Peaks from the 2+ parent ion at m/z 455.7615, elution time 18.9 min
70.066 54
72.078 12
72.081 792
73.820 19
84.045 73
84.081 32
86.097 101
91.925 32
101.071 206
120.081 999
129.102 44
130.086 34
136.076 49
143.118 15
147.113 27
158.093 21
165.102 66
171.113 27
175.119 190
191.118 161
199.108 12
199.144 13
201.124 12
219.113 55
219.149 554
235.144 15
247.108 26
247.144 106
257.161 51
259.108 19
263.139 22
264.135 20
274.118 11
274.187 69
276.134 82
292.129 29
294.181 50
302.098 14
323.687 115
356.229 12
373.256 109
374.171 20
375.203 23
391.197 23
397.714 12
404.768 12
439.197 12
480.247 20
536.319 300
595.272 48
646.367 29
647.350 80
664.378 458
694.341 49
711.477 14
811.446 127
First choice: VFQYVVR
Posterior probability: 0.99
Modifications: none
Intensity explained: 80%
Bonds covered: 6 of 6
Organism: Coprothermobacter proteolyticus
Precursor neutral mass: 909.508 Da
Residues whose order the peaks leave open: none
Peaks accounted for:
72.08 → immonium V
84.05 → immonium Q-NH3
101.07 → immonium Q
120.08 → immonium F
136.08 → immonium Y
158.09 → y1-NH3+
175.12 → y1+
199.14 → internal VV
219.15 → a2+
235.14 → internal YV-CO
247.14 → b2+
257.16 → y2-NH3+
263.14 → internal YV
264.14 → internal QY-CO
274.19 → y2+
276.13 → internal FQ
292.13 → internal QY
356.23 → y3-NH3+
373.26 → y3+
375.20 → b3+
391.20 → internal QYV
397.71 → y6-NH3++
439.20 → internal FQY
536.32 → y4+
647.35 → y5-NH3+
664.38 → y5+
811.45 → y6+

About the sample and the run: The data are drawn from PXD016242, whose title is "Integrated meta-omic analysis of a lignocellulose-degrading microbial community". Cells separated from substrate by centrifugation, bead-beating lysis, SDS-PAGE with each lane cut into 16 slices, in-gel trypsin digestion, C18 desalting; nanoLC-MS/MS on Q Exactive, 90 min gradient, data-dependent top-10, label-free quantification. Recorded for this sample: organism: SEM1b microbial consortium (Ruminiclostridium thermocellum, Coprothermobacter proteolyticus, Methanothermobacter thermautotrophicus and others); material: cells from culture; medium: spruce cellulose medium; time: 13 h. Proteins were subjected to digestion with trypsin. Fragmentation: HCD; instrument: Q Exactive.